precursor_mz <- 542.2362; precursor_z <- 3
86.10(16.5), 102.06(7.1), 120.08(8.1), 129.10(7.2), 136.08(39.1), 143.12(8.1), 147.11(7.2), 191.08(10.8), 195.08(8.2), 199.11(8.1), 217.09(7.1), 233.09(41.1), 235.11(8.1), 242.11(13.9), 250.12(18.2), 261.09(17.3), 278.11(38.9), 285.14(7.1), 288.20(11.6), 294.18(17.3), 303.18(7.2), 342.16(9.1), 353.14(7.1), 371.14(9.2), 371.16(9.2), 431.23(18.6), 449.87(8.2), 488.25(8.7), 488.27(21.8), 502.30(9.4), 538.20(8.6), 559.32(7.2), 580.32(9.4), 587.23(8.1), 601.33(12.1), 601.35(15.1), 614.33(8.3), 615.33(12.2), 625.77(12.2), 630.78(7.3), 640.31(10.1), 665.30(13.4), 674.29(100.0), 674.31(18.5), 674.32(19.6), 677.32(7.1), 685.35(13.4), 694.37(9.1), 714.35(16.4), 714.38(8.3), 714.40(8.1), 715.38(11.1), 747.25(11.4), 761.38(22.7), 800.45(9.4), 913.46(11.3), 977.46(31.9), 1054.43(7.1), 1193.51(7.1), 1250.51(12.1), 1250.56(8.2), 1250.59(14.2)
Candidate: YNPGSESEC[Carbamidomethyl]IGHFK (confidence 99%)
Mods: carbamidomethylation on C9; Formula: C70H101N19O24S; Calculated mass: 1623.6988 Da; Precursor error: -7.4 ppm; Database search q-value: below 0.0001; Protein: DnaJ homolog subfamily C member 13 (DNAJC13, O75165); Stretches of unproven order: Y1-N2, S5-E6, S7-E8, G11-H12
Peak assignments:
147.11 y1+
294.18 y2+
488.27 y4+
601.35 y5+
761.38 y6+
977.46 y8+
1193.51 y10+
1250.56 y11+
625.77 y11++
674.31 y12++
449.87 y12+++
278.11 b2+
665.30 y12-H2O++
261.09 b2-NH3+
250.12 a2+
342.16 int GHF
371.16 int PGSE
587.23 int PGSESE
86.10 immonium L/I
102.06 immonium E
120.08 immonium F
136.08 immonium Y

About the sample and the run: The origin of the sample is Homo sapiens. Proteins were cut into peptides with trypsin. Mass spectrometer: TripleTOF 5600.